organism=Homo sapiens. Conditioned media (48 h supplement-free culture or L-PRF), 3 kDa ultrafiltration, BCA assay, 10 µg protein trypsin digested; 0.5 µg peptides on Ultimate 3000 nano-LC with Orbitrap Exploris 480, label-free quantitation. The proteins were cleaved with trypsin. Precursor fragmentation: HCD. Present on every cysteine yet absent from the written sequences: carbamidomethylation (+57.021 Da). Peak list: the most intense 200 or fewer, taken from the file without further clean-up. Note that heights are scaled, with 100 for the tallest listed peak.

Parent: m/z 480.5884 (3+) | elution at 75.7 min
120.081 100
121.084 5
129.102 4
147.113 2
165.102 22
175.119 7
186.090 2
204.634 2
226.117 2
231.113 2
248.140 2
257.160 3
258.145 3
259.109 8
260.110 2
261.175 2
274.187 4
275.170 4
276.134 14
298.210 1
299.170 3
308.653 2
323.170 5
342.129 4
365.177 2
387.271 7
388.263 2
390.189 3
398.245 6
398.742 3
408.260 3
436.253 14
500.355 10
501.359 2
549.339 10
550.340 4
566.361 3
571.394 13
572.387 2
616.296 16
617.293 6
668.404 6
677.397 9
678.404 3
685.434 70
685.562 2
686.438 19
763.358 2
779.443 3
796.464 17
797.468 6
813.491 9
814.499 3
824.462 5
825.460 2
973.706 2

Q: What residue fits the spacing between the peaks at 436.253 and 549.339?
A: The match is leucine or isoleucine (L/I): gap 113.086, residue mass 113.084.

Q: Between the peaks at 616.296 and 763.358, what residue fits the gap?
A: The step is 147.062; phenylalanine (F) has residue mass 147.068 and matches it.

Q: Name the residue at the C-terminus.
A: Lysine [K].

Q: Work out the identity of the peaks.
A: 120.081 (immonium F) | 121.084 (immonium F isotope) | 129.102 (y1-H2O+) | 147.113 (y1+) | 226.117 (int(PQ)) | 248.140 (int(QF-CO)) | 257.160 (y2-H2O+) | 258.145 (y2-NH3+) | 275.170 (y2+) | 276.134 (int(QF)) | 308.653 (y5++) | 323.170 (b3+) | 342.129 (int(PED)) | 408.260 (a4+) | 436.253 (b4+) | 549.339 (b5+) | 550.340 (b5+ isotope) | 616.296 (y5+) | 677.397 (b6+) | 678.404 (b6+ isotope) | 763.358 (y6+) | 796.464 (a7+) | 797.468 (a7+ isotope) | 824.462 (b7+) | 825.460 (b7+ isotope)

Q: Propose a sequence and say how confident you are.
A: PPQIIQFPEDQK - almost certain

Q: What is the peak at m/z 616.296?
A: Ion y5+ is the peak at m/z 616.296: the last 5 residues (PEDQK), charge 1+.

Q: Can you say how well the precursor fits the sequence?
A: The theoretical m/z is 480.5892, which gives an error of -1.6 ppm.

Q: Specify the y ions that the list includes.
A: y1, y2, y5 and y6.

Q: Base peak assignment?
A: Ion: immonium F. m/z: 120.081. Corresponds to the immonium ion of phenylalanine.